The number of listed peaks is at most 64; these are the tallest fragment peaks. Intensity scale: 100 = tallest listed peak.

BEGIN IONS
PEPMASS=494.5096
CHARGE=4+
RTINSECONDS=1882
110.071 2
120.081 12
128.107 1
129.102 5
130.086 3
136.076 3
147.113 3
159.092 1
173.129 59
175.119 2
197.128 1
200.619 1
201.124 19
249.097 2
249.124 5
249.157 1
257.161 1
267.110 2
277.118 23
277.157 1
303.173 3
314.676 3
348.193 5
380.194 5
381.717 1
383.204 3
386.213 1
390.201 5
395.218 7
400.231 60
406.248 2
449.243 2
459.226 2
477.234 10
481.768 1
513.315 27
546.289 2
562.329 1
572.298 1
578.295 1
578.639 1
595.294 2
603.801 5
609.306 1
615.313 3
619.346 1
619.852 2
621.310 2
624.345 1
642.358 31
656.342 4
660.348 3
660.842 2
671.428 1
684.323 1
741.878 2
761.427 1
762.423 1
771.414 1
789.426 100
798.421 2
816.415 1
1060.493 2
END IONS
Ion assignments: y1 = 147.11; y3 = 406.25; y7^2 = 481.77; y8^2 = 546.29; y9^2 = 603.80; y10^2 = 660.35; y11^2 = 741.88; y12^2 = 798.42; y13^3 = 578.30; y14^3 = 621.31; b3 = 380.19; b5 = 656.34; y1-H2O = 129.10; y1-NH3 = 130.09; y9-NH3^2 = 595.29; y12-H2O^2 = 789.43; imm. H = 110.07; imm. Y = 136.08; imm. W = 159.09
Proposed sequence: IEHLYLDEWVRDMKK - 99%
PTMs: none; Calculated mass: 1974.0033 Da; Mass error: +3.0 ppm; Explained intensity: 32%; Bonds covered: 10 of 14; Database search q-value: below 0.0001; Protein match: GDP-mannose 4,6-dehydratase (gmd, B2URI9); Position in protein: 44-58; Species: Akkermansia muciniphila; Neutral mass: 1974.009 Da; Order not fixed by the main ion series: W9-D12, M13-K14
Probable co-eluting peptide: SIFEIPGAR [z=2] - y1 = 175.12; b2 = 201.12; b3 = 348.19; y4 = 400.23; b4 = 477.23; y5 = 513.32; y6 = 642.36

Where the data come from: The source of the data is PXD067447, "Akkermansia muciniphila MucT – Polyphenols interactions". The sample material stems from Akkermansia muciniphila ATCC BAA-835. Recorded for this sample: strain: MucT (ATCC BAA-835); material: cells; medium: basal medium; treatment: vehicle control; time: 12 h. The protease used was trypsin. Recorded with HCD fragmentation (instrument: Orbitrap Exploris 480).